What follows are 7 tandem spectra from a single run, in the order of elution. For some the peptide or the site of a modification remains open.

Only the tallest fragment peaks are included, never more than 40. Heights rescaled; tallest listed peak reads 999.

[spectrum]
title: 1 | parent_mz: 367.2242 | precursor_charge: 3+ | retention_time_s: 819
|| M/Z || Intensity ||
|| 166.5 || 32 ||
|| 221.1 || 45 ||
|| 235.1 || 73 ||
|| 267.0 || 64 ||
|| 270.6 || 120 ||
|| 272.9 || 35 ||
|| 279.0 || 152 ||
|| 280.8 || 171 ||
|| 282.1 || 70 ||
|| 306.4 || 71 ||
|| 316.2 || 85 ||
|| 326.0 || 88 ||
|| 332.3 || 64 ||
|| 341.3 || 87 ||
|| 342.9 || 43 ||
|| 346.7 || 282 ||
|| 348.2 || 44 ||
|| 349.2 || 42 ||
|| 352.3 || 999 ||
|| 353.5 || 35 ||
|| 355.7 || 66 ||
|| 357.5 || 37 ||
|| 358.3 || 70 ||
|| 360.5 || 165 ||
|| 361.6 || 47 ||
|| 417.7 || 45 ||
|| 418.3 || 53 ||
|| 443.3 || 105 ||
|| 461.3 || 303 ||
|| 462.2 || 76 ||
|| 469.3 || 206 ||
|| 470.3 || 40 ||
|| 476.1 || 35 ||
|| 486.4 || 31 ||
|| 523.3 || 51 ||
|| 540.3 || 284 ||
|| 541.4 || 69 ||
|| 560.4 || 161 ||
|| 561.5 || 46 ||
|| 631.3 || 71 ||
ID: RIAQAVEK[+57.0215]K
How sure: leaning
Fragment assignments: b4^2+ at 235.1 | b5^2+ at 270.6 | y4^2+ at 280.8 | y5^2+ at 316.2 | y2 at 332.3 | b3 at 341.3 | y3-18 at 443.3 | y3 at 461.3 | y3 M+1 at 462.2 | b4 at 469.3 | b4 M+1 at 470.3 | b5-17 at 523.3 | b5 at 540.3 | b5 M+1 at 541.4 | y4 at 560.4 | y4 M+1 at 561.5 | y5 at 631.3

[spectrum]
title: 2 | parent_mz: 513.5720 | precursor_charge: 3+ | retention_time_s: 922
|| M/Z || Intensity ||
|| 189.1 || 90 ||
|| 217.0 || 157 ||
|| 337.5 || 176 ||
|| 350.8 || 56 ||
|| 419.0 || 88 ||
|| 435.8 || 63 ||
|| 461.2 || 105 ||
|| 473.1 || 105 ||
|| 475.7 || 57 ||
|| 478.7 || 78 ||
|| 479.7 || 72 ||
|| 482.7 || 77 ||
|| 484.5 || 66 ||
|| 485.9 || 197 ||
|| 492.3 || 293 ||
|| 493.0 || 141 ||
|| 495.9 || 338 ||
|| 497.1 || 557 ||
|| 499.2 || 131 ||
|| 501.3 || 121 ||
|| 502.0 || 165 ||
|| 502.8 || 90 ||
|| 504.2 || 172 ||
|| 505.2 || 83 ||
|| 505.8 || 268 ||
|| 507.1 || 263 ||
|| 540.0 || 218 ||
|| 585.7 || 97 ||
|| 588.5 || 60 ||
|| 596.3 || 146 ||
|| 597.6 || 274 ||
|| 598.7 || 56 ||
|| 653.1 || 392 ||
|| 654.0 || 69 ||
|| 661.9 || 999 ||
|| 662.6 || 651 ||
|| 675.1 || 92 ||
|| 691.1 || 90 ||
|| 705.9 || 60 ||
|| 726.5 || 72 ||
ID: SEEDMK[+43.0058]GSEDLKK
How sure: doubtful
Other possibilities: SEEDMKGSEDLK[+43.0058]K (doubtful)
Same sequence; the site is what is uncertain.
Fragment assignments (best match): a2 at 189.1 | b2 at 217.0 | b4 at 461.2 | y12^3+ at 484.5 | y9^2+ at 540.0 | y10^2+ at 597.6 | y11^2+ at 661.9 | y12^2+ at 726.5

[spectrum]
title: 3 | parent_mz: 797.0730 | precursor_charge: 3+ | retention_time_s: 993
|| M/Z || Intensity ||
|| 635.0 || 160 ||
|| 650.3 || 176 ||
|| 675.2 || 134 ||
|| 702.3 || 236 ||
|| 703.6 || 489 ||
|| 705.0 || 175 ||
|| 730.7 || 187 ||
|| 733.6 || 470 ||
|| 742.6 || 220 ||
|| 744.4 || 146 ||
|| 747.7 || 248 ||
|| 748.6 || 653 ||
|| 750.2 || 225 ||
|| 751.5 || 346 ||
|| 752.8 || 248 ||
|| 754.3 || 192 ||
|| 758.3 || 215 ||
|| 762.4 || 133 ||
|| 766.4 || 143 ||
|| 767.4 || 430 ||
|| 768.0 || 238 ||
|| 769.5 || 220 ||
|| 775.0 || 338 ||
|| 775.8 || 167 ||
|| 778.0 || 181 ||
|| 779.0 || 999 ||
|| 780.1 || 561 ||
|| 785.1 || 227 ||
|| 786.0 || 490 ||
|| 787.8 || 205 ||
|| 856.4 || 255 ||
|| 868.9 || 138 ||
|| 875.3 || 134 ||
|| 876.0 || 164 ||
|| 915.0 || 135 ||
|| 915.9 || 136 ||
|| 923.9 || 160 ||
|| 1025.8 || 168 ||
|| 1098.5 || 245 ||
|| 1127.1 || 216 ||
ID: HGGYKPTDKHK[+57.0215]TDLNHENLK
How sure: doubtful
Other possibilities: HGGYKPTDKH[+57.0215]KTDLNHENLK (doubtful); HGGYKPTDK[+57.0215]HKTDLNHENLK (doubtful); HGGYKPTDKHKTDLNH[+57.0215]ENLK (doubtful)
Same sequence; the site is what is uncertain.
Fragment assignments (best match): y10^2+ at 635.0 | y11^2+ at 703.6 | b19^3+ at 748.6 | y19^3+ at 751.5 | y6 at 754.3 | y12^2+ at 767.4 | b8 at 856.4 | y14^2+ or b15^2+ at 875.3 | y15^2+ at 923.9

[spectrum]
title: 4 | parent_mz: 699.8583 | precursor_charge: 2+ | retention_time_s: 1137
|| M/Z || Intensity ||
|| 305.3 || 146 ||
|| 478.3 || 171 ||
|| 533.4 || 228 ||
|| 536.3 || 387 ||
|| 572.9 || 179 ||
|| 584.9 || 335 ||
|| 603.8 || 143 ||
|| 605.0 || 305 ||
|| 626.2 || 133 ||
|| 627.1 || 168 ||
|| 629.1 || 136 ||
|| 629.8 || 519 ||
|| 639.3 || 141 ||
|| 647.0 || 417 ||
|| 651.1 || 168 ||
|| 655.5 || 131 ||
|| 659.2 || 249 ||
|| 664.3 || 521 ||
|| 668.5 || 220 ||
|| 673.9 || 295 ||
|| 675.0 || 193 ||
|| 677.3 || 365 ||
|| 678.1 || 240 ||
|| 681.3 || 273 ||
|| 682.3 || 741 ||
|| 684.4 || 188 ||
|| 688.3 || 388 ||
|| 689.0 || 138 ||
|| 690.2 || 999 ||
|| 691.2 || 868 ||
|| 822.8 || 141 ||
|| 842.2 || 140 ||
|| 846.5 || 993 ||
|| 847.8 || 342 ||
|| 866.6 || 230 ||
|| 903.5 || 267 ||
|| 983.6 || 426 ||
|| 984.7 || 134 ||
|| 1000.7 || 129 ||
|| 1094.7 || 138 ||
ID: VMK[+57.0215]HPTDLDASK
How sure: tentative
Other possibilities: [+57.0215]-VMKHPTDLDASK (doubtful)
Same sequence; the site is what is uncertain.
Fragment assignments (best match): y3 at 305.3 | y5 at 533.4 | b4-17 at 536.3 | y10^2+ at 584.9 | b11^2+ at 627.1 | y8 at 846.5 | b7 at 866.6 | y9 at 983.6 | y9 M+1 at 984.7 | b9 at 1094.7

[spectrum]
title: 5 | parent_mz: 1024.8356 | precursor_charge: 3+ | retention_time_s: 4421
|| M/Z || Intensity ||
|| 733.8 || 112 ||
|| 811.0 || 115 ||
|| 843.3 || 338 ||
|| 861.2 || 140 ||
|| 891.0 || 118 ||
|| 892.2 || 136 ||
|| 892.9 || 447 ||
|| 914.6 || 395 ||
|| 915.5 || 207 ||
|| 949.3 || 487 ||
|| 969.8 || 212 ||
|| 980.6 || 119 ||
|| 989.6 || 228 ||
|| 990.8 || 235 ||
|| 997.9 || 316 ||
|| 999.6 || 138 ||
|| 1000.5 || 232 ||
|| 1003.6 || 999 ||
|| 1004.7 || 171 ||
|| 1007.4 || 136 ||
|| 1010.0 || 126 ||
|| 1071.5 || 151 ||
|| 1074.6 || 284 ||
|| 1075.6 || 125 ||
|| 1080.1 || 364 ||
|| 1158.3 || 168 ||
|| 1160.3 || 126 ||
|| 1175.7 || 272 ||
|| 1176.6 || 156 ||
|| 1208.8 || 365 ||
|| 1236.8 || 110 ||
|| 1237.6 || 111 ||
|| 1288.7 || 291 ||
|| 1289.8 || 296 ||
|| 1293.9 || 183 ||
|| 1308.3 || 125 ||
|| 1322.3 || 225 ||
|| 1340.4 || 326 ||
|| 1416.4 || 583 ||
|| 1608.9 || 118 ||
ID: KAGHPFM[+15.9949]WN[+0.9840]EHLGYVLTC[+57.0215]PSNLGTGLR
How sure: leaning
Fragment assignments: b14^2+ at 843.3 | y16^2+ at 861.2 | b15^2+ at 892.9 | y9 at 914.6 | y9 M+1 at 915.5 | b16^2+ at 949.3 | b17^2+ at 1000.5 | y10 at 1074.6 | y10 M+1 at 1075.6 | b18^2+ at 1080.1 | y11 at 1175.7 | y11 M+1 at 1176.6 | y12 at 1288.7 | y12 M+1 at 1289.8 | y23^2+ at 1340.4

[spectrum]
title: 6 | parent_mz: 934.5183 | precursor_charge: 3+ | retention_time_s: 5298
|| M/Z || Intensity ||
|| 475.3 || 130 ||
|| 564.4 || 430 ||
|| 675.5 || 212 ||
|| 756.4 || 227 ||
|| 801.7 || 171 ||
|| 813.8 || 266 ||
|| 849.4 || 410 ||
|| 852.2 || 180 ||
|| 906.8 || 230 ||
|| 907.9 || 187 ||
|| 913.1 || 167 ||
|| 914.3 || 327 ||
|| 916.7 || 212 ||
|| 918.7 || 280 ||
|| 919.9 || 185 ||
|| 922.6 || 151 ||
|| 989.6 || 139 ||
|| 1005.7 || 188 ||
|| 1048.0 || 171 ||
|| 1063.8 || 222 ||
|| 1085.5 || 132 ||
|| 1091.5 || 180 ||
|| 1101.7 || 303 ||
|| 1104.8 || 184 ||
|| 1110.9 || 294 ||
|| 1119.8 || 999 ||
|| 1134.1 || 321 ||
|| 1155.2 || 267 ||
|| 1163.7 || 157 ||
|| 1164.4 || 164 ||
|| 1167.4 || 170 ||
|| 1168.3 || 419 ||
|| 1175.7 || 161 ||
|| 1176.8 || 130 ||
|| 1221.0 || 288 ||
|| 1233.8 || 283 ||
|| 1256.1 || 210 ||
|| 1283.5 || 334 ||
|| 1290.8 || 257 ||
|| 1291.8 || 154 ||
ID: not identified

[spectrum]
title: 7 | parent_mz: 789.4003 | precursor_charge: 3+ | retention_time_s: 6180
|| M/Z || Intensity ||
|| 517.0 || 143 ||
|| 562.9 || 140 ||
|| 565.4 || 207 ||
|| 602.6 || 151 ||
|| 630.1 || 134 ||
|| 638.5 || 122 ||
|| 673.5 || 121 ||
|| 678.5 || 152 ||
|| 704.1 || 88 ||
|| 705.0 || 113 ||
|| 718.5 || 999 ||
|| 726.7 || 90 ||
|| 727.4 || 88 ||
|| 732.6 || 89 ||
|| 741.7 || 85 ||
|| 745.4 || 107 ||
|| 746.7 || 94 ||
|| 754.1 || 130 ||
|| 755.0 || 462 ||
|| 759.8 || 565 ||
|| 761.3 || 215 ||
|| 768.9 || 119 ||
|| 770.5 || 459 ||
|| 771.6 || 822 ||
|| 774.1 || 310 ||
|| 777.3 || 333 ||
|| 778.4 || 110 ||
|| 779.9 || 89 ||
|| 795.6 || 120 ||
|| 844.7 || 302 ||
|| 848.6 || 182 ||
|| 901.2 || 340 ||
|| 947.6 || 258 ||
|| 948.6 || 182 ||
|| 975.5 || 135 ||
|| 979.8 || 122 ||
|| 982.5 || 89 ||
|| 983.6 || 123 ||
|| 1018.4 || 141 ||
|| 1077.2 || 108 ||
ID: [+57.0215]-QGQYSPMAIEEQVAVIYAGVR
How sure: doubtful
Other possibilities: QGQYSPMAIE[+57.0215]EQVAVIYAGVR (doubtful); QGQYSPMAIEE[+57.0215]QVAVIYAGVR (doubtful)
Same sequence; the site is what is uncertain.
Fragment assignments (best match): y5 at 565.4 | y6 at 678.5 | b6 at 718.5 | y14^2+ or b13^2+ at 759.8 | y7 at 777.3 | y7 M+1 at 778.4 | b14^2+ at 795.6 | b15^2+ at 844.7 | y8 at 848.6 | b16^2+ at 901.2 | y9 at 947.6 | y9 M+1 at 948.6 | b18^2+ at 1018.4

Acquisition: Sample from Mus musculus. Soleus muscle proteins, apparently split into soluble and insoluble fractions, tryptic digestion, LC-MS/MS data-dependent acquisition on LTQ Orbitrap Elite; Mascot search against UniProt, 1% FDR; label-free quantification in Progenesis. Proteolytic enzyme: trypsin. The peptide ions were fragmented by CID; the mass spectrometer was LTQ Orbitrap Elite. MS2 resolution: low (0.5 m/z tolerance).